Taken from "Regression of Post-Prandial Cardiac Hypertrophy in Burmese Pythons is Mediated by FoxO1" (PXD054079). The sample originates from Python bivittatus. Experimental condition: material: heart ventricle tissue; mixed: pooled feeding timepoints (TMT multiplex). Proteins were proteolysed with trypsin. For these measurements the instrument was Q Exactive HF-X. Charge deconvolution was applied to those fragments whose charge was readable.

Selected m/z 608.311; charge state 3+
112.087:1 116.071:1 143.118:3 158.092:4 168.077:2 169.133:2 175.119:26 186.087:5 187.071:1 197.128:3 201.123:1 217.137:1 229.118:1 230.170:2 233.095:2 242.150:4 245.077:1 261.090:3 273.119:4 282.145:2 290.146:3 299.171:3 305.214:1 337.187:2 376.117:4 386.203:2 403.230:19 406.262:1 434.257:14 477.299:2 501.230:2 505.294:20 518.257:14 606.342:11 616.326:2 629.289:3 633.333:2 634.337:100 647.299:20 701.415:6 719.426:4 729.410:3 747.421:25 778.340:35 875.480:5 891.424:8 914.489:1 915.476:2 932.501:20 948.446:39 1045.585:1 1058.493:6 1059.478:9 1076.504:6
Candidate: [+304.2071]-EAEIQGLMEDLDR
Est. probability: 0.99
Modified residues: a TMTpro tag on the N-terminus
Elemental formula: C70[13C]7H128N18[15N]2O28S
Monoisotopic mass: 1821.9103 Da
Matched intensity: 94%
Backbone bonds with an ion: 12 of 12
Source protein: Protein S100 (S100A6, A0A9F2NIU9)
Residues the ladder does not order: none
Annotated peaks: {"immonium R-NH3": 112.087, "y1-NH3": 158.092, "y1": 175.119, "internal QG": 186.087, "internal DL-CO": 201.123, "internal DL": 229.118, "internal ME-CO": 233.095, "internal IQ": 242.150, "internal ED": 245.077, "internal ME": 261.090, "y2-NH3": 273.119, "y2": 290.146, "internal IQG": 299.171, "cleaved tag": 305.214, "internal MED": 376.117, "y3-NH3": 386.203, "y3": 403.230, "a1": 406.262, "b1": 434.257, "a2": 477.299, "y4-NH3": 501.230, "b2": 505.294, "y4": 518.257, "a3": 606.342, "b3-H2O": 616.326, "y5-H2O": 629.289, "b3": 634.337, "y5": 647.299, "a4": 719.426, "b4-H2O": 729.410, "b4": 747.421, "y6": 778.340, "b5": 875.480, "y7": 891.424, "b6-H2O": 914.489, "b6-NH3": 915.476, "b6": 932.501, "y8": 948.446, "b7": 1045.585, "y9-H2O": 1058.493, "y9-NH3": 1059.478, "y9": 1076.504}